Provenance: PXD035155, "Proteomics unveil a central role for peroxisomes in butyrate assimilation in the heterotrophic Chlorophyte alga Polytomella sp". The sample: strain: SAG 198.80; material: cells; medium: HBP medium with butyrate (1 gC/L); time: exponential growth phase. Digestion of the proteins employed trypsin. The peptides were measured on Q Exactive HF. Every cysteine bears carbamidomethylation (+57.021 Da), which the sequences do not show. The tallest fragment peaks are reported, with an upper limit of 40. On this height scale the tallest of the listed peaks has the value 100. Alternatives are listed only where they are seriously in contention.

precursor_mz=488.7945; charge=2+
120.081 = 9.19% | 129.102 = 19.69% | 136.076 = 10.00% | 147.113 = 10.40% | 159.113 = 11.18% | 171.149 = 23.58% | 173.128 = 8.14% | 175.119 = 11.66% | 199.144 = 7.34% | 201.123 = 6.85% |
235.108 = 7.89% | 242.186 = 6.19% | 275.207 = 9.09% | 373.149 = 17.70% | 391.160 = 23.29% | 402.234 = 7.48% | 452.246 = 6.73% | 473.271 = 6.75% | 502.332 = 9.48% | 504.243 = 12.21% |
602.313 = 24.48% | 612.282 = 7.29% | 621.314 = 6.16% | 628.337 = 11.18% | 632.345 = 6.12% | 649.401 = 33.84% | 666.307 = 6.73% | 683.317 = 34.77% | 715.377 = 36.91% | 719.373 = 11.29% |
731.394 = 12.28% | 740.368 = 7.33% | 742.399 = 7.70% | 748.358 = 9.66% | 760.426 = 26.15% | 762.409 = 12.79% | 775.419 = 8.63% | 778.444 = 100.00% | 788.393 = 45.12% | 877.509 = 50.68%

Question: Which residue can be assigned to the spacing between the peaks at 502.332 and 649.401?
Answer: Between the peaks lies a gap of 147.069, matching phenylalanine (F), for which the residue mass is 147.068.

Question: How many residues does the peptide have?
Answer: 8 residues.

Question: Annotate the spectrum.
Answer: 120.08 [Imm-F]; 129.10 [y(1)-H2O]; 147.11 [y(1)]; 171.15 [a(2)]; 199.14 [b(2)]; 242.19 [int(LK)]; 275.21 [y(2)]; 373.15 [int(EFN-H2O)]; 391.16 [int(EFN)]; 502.33 [y(4)]; 504.24 [int(EFNL)]; 649.40 [y(5)]; 760.43 [y(6)-H2O]; 778.44 [y(6)]; 877.51 [y(7)]

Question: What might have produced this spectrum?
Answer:
  VVEFNLKK [99%]

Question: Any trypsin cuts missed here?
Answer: After K7; 1 in total.

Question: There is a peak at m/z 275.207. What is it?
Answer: Peak m/z 275.207 -> y(2): the last 2 residues (KK), charge 1+.

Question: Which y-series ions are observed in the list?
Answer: y1, y2, y4, y5, y6 and y7.